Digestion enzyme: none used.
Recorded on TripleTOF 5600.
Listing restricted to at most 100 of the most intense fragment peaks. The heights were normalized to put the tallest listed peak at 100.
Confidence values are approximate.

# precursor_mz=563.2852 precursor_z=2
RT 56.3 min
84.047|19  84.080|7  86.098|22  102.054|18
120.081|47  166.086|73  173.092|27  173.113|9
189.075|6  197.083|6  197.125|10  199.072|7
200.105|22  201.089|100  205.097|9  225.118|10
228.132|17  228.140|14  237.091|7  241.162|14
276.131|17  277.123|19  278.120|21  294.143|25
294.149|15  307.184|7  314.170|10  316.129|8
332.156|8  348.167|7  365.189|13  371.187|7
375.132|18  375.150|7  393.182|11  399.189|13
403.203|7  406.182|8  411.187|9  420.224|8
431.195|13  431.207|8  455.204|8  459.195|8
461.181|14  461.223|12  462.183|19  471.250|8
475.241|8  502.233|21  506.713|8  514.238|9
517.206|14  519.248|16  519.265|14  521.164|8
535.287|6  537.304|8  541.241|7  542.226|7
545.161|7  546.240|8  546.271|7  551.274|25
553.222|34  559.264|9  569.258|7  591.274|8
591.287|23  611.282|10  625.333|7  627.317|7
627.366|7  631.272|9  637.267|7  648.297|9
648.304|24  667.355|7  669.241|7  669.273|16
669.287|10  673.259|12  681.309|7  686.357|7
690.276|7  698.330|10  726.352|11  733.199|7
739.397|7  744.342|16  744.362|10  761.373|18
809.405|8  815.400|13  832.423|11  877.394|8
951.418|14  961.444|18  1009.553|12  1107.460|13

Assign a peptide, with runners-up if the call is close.
AELNYGLAQF
Match confidence: 99%

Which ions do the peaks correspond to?
166.086 y1 +F, 294.143 y2 +Q, 365.189 y3 +A, 535.287 y5 +GL, 201.089 b2 +AE, 314.170 b3 +L, 591.274 b5 +NY, 648.297 b6 +G, 761.373 b7 +L, 832.423 b8 +A, 277.123 y2-NH3, 411.187 b4-NH3, 631.272 b6-NH3, 744.362 b7-NH3, 815.400 b8-NH3, 173.092 a2, 86.098 immonium L/I, 102.054 immonium E, 120.081 immonium F

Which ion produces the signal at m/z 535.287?
m/z 535.287 corresponds to y5, i.e. the last 5 residues (GLAQF), charge 1+.

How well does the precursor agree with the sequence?
+5.0 ppm, based on a calculated m/z of 563.2824.

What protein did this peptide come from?
Zinc finger MYM-type protein 3 (ZMYM3, Q14202), residues 1109 to 1118.

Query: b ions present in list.
b2, b3, b5, b6, b7 and b8.